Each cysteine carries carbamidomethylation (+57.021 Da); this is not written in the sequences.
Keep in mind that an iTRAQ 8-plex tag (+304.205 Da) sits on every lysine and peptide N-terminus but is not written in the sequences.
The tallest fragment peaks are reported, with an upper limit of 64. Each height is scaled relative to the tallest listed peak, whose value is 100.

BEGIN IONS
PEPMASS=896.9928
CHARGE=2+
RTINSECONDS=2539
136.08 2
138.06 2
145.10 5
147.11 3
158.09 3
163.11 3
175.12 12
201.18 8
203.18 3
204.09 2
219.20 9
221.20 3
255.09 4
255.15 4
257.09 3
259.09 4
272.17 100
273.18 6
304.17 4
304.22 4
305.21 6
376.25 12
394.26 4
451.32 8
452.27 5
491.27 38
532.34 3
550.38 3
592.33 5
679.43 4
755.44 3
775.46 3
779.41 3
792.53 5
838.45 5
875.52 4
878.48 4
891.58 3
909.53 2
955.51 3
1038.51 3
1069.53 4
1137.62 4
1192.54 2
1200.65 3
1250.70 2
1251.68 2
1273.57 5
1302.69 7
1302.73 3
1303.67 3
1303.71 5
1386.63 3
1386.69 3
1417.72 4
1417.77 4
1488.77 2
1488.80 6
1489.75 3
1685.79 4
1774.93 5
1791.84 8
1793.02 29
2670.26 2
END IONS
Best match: AN[Deamidated]TFVAEVLGVDPR - very strong, 99%
Mods: deamidation on N2 | Formula: C73[13C]7H129N20[15N]O25 | Calculated mass: 1791.9674 Da | Precursor mass error: +2.1 ppm | Observed mass: 1791.971 Da | Residues the ladder does not order: F4-V5, A6-E7, G10-D12
Fragment annotation: 175.12 [y1 +R] | 272.17 [y2 +P] | 755.44 [y7] | 955.51 [y9 +AE] | 1302.69 [y12 +TFV] | 1417.72 [y13 +N[Deamidated]] | 376.25 [b1 +A] | 491.27 [b2 +N[Deamidated]] | 592.33 [b3 +T] | 838.45 [b5 +FV] | 1137.62 [b8 +AEV] | 1250.70 [b9 +L] | 158.09 [y1-17] | 255.15 [y2-17] | 305.21 [whole tag]

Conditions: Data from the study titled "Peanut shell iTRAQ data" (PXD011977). Source species: Arachis hypogaea. Conditions of this sample: run type: fraction series; material: shell; extract: high-pH reversed-phase peptide fraction; itraq channels: mixed treatment conditions. Enzymatic digestion was performed using trypsin. Recorded on TripleTOF 5600.